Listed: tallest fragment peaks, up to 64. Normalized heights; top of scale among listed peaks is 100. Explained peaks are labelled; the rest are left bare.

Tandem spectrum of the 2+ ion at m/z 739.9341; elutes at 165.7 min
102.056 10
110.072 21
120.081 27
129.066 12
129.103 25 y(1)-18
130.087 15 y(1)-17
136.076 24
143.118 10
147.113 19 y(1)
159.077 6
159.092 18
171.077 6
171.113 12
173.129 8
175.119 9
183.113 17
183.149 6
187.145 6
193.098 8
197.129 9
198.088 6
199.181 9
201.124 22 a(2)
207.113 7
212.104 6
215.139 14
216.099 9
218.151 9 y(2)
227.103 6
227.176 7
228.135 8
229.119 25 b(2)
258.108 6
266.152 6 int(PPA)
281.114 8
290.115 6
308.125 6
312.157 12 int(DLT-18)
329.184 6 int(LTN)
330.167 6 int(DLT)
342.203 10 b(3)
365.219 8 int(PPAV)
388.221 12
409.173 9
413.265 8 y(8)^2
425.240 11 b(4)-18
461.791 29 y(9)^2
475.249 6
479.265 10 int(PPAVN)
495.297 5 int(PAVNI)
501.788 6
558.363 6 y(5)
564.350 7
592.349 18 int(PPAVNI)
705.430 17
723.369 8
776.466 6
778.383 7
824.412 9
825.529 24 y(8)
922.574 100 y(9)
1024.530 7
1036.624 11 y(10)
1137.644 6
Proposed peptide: LDLTNPPAVNIIAK
Probability: 99%
Elemental formula: C67H115N17O20
Theoretical neutral mass: 1477.8504 Da
Error: +2.2 ppm
Explained intensity: 49%
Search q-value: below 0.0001
Protein: EBNA1 binding protein 2-like (ebna1bp2, Q6DRD0)
Location: 73-86

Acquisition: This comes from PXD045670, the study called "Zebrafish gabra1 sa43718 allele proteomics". The biological material was derived from Danio rerio. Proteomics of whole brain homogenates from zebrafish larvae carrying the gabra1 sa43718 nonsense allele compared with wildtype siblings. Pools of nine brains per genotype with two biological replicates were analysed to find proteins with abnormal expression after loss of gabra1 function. Experimental condition: material: whole brain homogenate. Digested with trypsin. Source instrument: Q Exactive.